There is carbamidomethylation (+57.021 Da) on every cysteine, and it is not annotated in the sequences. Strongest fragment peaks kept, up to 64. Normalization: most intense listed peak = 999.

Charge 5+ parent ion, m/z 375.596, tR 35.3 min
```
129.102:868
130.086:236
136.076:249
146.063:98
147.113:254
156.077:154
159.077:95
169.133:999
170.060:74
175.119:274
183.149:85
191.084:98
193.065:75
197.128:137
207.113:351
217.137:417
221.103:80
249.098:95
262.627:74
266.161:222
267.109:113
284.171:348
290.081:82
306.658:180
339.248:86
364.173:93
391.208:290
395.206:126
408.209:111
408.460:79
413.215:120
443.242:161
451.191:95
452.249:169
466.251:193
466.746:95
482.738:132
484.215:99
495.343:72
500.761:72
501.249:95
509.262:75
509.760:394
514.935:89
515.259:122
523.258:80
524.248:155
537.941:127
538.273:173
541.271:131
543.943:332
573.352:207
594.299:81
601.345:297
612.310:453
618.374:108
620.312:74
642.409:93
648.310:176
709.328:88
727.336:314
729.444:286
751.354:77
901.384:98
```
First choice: unknown
Neutral mass: 1872.944 Da

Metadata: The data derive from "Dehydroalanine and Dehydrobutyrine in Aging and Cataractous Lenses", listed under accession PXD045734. The sample under study is from Homo sapiens. Recorded for this sample: material: lens fiber cells; extract: urea-insoluble fraction; lens region: outer nucleus. Enzyme: trypsin. Spectra from Q Exactive, fragmentation method HCD.